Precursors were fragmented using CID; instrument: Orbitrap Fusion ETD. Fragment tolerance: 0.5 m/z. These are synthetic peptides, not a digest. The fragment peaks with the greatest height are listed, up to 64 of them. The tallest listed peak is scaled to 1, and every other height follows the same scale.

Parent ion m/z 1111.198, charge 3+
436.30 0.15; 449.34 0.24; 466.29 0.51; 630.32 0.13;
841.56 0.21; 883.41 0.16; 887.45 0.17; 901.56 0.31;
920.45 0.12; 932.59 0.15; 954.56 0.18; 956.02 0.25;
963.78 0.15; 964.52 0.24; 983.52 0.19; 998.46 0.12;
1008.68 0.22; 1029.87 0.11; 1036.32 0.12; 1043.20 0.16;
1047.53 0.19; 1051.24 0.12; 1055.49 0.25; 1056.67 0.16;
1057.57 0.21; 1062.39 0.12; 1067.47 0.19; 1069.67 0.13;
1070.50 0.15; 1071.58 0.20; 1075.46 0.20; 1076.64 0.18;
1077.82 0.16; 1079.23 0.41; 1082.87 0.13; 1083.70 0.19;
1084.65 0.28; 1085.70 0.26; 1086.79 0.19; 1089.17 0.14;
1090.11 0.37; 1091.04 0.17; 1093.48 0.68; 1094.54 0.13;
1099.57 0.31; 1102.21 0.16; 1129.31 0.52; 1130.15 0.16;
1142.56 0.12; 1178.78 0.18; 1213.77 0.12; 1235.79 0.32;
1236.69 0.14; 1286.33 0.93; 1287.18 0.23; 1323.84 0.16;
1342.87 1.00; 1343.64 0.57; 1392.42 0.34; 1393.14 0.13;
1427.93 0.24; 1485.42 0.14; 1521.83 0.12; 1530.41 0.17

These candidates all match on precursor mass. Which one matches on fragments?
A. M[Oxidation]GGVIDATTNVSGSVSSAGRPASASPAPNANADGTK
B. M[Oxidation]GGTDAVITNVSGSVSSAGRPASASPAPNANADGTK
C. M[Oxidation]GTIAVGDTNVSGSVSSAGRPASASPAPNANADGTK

Best fit: B
Count of matched b and y ions: 15 for A, 18 for B and 16 for C.

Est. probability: 99%
Ions assigned: 630.32 [b7-H2O]; 841.56 [y18^2]; 887.45 [y9]; 920.45 [y20^2]; 932.59 [b20^2]; 1047.53 [a11]; 1051.24 [b23-H2O^2]; 1055.49 [y11]; 1056.67 [y11 isotope]; 1062.39 [y35^3]; 1075.46 [b11]; 1129.31 [y25^2]; 1142.56 [y12]; 1178.78 [y26^2 or b26-H2O^2]; 1213.77 [y13]; 1235.79 [y27^2]; 1286.33 [y28^2]; 1342.87 [y29^2]; 1392.42 [y30^2]; 1427.93 [y31^2]; 1485.42 [y32^2]